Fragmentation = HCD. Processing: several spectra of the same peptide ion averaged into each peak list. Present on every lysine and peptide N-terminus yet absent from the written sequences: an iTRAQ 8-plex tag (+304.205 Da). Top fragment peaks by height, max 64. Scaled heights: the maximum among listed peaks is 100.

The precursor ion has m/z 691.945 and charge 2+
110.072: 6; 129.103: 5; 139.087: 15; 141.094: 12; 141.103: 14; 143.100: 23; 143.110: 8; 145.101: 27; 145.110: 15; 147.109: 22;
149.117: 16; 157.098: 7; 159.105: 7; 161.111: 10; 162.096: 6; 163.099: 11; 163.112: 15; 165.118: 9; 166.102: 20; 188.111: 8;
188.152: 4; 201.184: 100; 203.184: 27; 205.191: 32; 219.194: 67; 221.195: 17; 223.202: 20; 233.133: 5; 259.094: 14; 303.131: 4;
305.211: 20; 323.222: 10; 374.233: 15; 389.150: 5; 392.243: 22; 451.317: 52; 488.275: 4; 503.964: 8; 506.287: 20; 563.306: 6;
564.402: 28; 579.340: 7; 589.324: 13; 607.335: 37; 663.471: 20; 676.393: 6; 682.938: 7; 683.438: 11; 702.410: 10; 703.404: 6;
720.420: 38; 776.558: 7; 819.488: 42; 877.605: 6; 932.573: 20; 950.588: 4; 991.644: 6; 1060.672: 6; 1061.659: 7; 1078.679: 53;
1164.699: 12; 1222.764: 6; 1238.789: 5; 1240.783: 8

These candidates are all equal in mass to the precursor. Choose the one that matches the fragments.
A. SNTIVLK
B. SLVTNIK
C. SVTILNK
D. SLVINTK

Answer: A

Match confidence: confident
Fragment matches: {"451.317": "y1+", "819.488": "b5+", "720.420": "b4+", "607.335": "b3+", "564.402": "y2+", "392.243": "b1+", "506.287": "b2+", "932.573": "b6+", "663.471": "y3+", "305.211": "cleaved tag", "589.324": "b3-H2O+", "683.438": "precursor-NH3++", "702.410": "b4-H2O+", "579.340": "a3+", "682.938": "precursor-H2O++", "776.558": "y4+", "991.644": "y6+", "877.605": "y5+", "703.404": "b4-H2O+ isotope", "488.275": "b2-H2O+"}